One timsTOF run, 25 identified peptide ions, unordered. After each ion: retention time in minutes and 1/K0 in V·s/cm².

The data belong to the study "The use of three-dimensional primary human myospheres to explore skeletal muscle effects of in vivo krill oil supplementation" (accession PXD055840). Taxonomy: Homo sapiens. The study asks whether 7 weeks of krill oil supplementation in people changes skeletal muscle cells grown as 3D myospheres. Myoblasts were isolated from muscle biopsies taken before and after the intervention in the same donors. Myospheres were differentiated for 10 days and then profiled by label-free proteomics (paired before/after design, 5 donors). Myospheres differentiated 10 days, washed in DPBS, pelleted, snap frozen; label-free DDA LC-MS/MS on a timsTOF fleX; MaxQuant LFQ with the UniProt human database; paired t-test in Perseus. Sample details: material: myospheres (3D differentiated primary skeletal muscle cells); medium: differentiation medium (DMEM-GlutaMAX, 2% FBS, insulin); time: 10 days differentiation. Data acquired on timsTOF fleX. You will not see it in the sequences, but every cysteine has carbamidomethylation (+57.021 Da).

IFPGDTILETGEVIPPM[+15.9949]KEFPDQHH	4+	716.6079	33.0	0.910
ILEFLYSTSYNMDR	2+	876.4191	36.5	1.057
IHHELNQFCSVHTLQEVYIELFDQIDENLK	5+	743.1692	42.0	0.984
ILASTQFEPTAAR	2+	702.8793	22.5	0.943
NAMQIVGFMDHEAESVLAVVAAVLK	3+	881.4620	42.2	1.091
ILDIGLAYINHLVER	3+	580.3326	39.4	0.866
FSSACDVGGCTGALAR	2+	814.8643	19.3	0.998
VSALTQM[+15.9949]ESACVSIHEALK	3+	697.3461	24.0	0.930
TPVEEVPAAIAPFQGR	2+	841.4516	31.4	1.040
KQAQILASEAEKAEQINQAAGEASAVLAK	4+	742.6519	30.8	0.993
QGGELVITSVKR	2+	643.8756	17.4	0.942
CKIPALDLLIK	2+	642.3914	34.1	0.898
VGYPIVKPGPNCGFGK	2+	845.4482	22.0	1.061
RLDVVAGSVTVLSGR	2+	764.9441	27.1	1.002
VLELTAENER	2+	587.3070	19.1	0.891
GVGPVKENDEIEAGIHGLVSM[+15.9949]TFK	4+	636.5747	33.6	0.859
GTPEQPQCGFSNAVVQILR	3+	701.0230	35.9	0.901
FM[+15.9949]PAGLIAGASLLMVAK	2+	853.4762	41.9	1.200
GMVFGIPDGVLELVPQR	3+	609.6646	42.0	0.855
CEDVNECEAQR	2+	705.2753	7.3	0.897
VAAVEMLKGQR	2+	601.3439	35.0	0.899
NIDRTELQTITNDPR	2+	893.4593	20.8	1.042
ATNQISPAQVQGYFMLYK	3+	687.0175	36.3	0.910
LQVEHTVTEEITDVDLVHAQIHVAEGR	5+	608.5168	31.4	0.867
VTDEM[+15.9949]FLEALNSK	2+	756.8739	32.1	0.987